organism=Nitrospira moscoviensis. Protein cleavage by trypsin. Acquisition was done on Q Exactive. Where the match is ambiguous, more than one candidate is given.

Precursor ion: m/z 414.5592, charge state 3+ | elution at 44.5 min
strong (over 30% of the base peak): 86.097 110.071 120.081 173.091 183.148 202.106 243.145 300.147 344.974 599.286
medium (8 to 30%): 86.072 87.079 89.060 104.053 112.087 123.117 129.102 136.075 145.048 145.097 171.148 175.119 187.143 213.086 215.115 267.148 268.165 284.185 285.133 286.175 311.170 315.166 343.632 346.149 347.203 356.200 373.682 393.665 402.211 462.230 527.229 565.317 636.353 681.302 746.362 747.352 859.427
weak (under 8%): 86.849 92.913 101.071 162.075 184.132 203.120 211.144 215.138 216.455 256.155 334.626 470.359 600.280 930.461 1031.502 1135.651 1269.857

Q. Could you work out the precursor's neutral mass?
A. The m/z less the proton mass (1.00728), all multiplied by 3, is 1240.656 Da.

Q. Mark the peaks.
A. L/I immonium 86.10; H immonium 110.07; R-NH3 immonium 112.09; F immonium 120.08; y1 175.12; a2 183.15; b2 211.14; int(ITA-H2O) 268.17; int(ITA) 286.18; y5 2+ 300.15; y3 347.20; y6 2+ 373.68; y4 462.23; y5 599.29; y6 746.36

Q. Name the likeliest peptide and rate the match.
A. PITALFHDATR - firm, 99%

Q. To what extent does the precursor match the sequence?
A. Since the calculated m/z is 414.5594, the error works out to -0.5 ppm.